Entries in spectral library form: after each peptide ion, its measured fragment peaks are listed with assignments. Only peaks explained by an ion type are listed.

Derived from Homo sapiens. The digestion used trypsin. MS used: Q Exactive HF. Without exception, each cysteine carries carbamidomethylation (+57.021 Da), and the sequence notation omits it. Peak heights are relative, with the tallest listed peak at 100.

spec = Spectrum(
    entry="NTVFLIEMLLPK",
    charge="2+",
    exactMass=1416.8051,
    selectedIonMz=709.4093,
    mz=np.array([120.081,188.103,198.087,216.098,244.165,247.144,261.160,297.156,315.166,357.250,374.172,601.379,730.425,843.496,956.570,1103.652]),
    RelativeIntensity=np.array([29,37,65,79,100,24,17,26,71,24,22,20,19,32,24,21]),
    label=["F immonium","a2","b2-H2O","b2","y2","int. VF","int. FL","b3-H2O","b3","y3","int. IEM","y5","y6","y7","y8","y9"]
)
Confidence: 0.99

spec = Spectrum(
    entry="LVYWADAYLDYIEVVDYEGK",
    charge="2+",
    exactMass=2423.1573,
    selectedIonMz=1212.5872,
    mz=np.array([129.102,136.076,159.091,185.166,204.134,213.160,333.177,373.149,376.223,421.185,496.240,536.214,611.269,710.334,809.406,938.449,1442.695]),
    RelativeIntensity=np.array([16,100,37,68,33,82,21,20,32,30,32,25,79,82,30,19,24]),
    label=["y1-H2O","Y immonium","W immonium","a2","y2","b2","y3","int. WAD","b3","int. YWA","y4","int. YWAD","y5","y6","y7","y8","y12"]
)
Confidence: 0.99

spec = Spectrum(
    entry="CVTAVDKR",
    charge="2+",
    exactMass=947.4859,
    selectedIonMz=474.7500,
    mz=np.array([133.043,143.118,171.113,175.119,232.111,260.108,303.215,588.344,672.363,689.393]),
    RelativeIntensity=np.array([12,37,32,57,100,12,77,14,9,58]),
    label=["a1","int. AV-CO","int. AV","y1","a2","b2","y2","y5","y6-NH3","y6"]
)
Confidence: 0.98

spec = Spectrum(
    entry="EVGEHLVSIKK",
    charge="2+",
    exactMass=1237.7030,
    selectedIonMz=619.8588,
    mz=np.array([102.055,110.072,129.103,130.086,147.113,187.071,201.124,211.107,242.185,275.208,412.770,475.327,505.803,534.229,552.244,574.391,610.856,637.329,647.307,665.321,687.487,746.382,824.531,833.410,851.414,1010.588]),
    RelativeIntensity=np.array([6,21,100,26,35,8,46,6,5,10,9,16,7,9,6,9,30,6,9,7,8,17,10,6,8,25]),
    label=["a1","H immonium","y1-H2O","y1-NH3","y1","int. GE","a2","b2-H2O","int. IK","y2","y7^2+","y4","y9^2+","b5-H2O","b5","y5","precursor-H2O^2+","a6","b6-H2O","b6","y6","b7-H2O","y7","b8-H2O","b8","y9"]
)
Confidence: 0.99